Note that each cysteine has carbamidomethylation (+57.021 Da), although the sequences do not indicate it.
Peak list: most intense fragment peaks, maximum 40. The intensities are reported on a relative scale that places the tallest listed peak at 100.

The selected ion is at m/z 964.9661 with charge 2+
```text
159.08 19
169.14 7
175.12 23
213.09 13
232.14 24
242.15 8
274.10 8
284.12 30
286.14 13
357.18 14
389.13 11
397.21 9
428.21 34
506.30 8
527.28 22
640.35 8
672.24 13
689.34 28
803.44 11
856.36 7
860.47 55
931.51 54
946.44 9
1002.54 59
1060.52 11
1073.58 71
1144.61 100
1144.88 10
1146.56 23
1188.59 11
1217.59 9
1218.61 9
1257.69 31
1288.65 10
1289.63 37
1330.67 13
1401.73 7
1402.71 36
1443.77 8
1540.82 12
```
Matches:
1) SADDPDALAAAAGPAEAFLR (prob. 90%)
Mods: none
Calculated monoisotopic mass: 1927.9276 Da
Precursor mass error: -5.1 ppm
Intensity explained: 61%
Order not fixed by the main ion series: S1-A2, D6-A7, P14-E16, A17-L19
Explained peaks: b2 = 159.08; y1 = 175.12; internal-DP = 213.09; b3 = 274.10; internal-PDA = 284.12; b4 = 389.13; internal-PDAL = 397.21; y4 = 506.30; b7 = 672.24; y7 = 803.44; b9 = 856.36; y8 = 860.47; y9 = 931.51; y10 = 1002.54; y11 = 1073.58; y12 = 1144.61; y13 = 1257.69; y15 = 1443.77; y16 = 1540.82
Apparently also in the isolation window: ADVAAVIAASLQEPCTVGR (2+, m/z 964.51): y2 = 232.14; b3 = 286.14; b4 = 357.18; b5 = 428.21; b6 = 527.28; y6 = 689.34; y8 = 946.44; y10 = 1146.56; y11 = 1217.59

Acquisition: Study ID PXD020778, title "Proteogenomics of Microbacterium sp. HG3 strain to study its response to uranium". The sample analysed here came from Microbacterium sp. Experimental condition: strain: HG3. Proteins were proteolysed with trypsin. The data come from Q Exactive HF.